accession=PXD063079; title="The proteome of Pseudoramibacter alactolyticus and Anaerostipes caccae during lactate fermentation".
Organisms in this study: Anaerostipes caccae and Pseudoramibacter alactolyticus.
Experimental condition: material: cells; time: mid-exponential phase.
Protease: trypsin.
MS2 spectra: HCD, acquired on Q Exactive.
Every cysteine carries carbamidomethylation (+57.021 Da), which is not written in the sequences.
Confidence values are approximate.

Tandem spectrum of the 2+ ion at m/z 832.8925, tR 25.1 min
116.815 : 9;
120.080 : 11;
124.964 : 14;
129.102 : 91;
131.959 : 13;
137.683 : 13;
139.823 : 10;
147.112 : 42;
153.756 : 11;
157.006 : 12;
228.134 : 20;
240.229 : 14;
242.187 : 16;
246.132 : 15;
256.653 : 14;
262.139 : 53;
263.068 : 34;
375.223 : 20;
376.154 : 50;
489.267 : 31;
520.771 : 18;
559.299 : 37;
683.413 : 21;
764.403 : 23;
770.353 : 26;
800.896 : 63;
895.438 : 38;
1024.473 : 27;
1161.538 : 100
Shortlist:
  M[Oxidation]DLKHEMFQNLDK, 99%
Modified residues: oxidation on M1
Elemental formula: C71H113N19O23S2
Calculated mass: 1663.7698 Da
Error: +0.4 ppm
Matched intensity: 76%
Protein match: 3-hydroxybutyryl-CoA dehydrogenase (HMP0721_1665, E6MHW0)
Position in protein: 93-105
Fragment ions:
147.112  y1
262.139  y2
375.223  y3
489.267  y4
764.403  y6
895.438  y7
1024.473  y8
1161.538  y9
263.068  b2
376.154  b3
770.353  b6
129.102  y1-H2O
800.896  precursor-CH4SO++
228.134  internal-NL
242.187  internal-LK
120.080  immonium F